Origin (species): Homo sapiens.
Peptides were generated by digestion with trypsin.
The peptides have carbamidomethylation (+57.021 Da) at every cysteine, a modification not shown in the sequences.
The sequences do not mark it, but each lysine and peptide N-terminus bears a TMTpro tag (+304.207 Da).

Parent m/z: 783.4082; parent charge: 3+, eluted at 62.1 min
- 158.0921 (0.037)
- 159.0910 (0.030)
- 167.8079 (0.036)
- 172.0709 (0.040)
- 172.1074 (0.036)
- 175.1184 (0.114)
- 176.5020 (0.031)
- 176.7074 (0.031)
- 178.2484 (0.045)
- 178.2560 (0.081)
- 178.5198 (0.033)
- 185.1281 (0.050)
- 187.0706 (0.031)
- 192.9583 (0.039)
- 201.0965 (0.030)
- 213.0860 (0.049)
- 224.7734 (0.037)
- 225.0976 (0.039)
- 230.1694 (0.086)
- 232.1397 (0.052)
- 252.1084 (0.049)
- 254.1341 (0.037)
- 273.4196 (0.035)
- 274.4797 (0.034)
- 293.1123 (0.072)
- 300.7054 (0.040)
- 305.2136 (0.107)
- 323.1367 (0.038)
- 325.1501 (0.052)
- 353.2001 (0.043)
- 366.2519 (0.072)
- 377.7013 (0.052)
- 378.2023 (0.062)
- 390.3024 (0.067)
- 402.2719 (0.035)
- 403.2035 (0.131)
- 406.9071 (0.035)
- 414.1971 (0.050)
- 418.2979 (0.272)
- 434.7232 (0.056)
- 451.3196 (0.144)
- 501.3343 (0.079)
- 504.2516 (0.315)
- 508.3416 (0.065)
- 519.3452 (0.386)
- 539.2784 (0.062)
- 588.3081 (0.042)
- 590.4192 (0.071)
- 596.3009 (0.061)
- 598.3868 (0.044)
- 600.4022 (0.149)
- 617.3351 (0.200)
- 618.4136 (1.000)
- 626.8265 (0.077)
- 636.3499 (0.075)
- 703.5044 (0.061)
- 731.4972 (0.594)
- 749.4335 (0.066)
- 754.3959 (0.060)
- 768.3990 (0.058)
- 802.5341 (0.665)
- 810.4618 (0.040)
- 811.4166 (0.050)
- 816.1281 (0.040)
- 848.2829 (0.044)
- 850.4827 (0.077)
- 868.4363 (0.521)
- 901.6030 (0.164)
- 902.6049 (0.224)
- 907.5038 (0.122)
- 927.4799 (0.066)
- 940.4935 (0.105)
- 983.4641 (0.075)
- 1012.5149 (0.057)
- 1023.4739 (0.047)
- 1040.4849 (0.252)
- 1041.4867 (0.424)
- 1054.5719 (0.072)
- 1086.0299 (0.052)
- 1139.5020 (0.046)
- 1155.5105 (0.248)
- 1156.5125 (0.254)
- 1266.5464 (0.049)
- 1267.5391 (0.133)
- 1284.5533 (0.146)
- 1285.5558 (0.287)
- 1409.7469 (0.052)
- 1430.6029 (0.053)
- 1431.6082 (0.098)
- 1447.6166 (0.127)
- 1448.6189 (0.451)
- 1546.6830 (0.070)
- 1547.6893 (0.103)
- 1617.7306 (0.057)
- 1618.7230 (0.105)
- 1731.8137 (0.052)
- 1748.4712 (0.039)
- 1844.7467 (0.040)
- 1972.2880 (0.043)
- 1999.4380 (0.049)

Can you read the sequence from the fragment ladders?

Precursor m/z 783.4082, charge 3+, neutral mass 2347.203 Da.

In the y series, reading runs from the C-terminus and begins at water plus a proton (19.018):
y1 175.1184: +156.1006 = R
y2 232.1397: +57.0213 = G
y4 403.2035: +171.0638 = possibly G + N
y5 504.2516: +101.0481 = T
y6 617.3351: +113.0835 = L/I
y7 754.3959: +137.0608 = H
y8 811.4166: +57.0207 = G
y9 868.4363: +57.0197 = G
y10 983.4641: +115.0278 = D
y11 1040.4849: +57.0208 = G
y12 1155.5105: +115.0256 = D
y13 1284.5533: +129.0428 = E
y14 1447.6166: +163.0633 = Y
y15 1546.6830: +99.0664 = V
y16 1617.7306: +71.0476 = A
Beyond the last y ion, up to the whole peptide (MH+): 730.48 = an open gap

From the N-terminus, the b series, with one proton (1.007) as its origin:
b1 418.2979: +417.2906 = L/I with the terminal +304.21
b2 519.3452: +101.0473 = T
b3 618.4136: +99.0684 = V
b4 731.4972: +113.0836 = L/I
b5 802.5341: +71.0369 = A
b6 901.6030: +99.0689 = V

Result: LTVLAVYEDGDGGHLT[171.0638 Da]GR, incomplete where a mass is shown. L = Leu or Ile.

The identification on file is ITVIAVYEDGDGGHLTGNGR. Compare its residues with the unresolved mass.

171.0638 Da is GN, whose residues add up to 171.064.
Its calculated mass is 2347.209 Da, and the precursor gives 2347.203.

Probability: 0.99
Fragment assignments: y1-NH3 158.0921; internal GN 172.0709; y1 175.1184; internal IA 185.1281; y2 232.1397; internal GGH 252.1084; internal YE 293.1123; tag ion 305.2136; y7++ 377.7013; a1 390.3024; y4 403.2035; b1 418.2979; y9++ 434.7232; b2-H2O 501.3343; y5 504.2516; b2 519.3452; a3 590.4192; b3-H2O 600.4022; y6 617.3351; b3 618.4136; a4 703.5044; b4 731.4972; y7 754.3959; b5 802.5341; y8 811.4166; y9 868.4363; b6 901.6030; y10 983.4641; y11 1040.4849; y12 1155.5105; y12 isotope 1156.5125; y13-H2O 1266.5464; y13-NH3 1267.5391; y13 1284.5533; y14-NH3 1430.6029; y14 1447.6166; y15 1546.6830; y15 isotope 1547.6893; y16 1617.7306; y16 isotope 1618.7230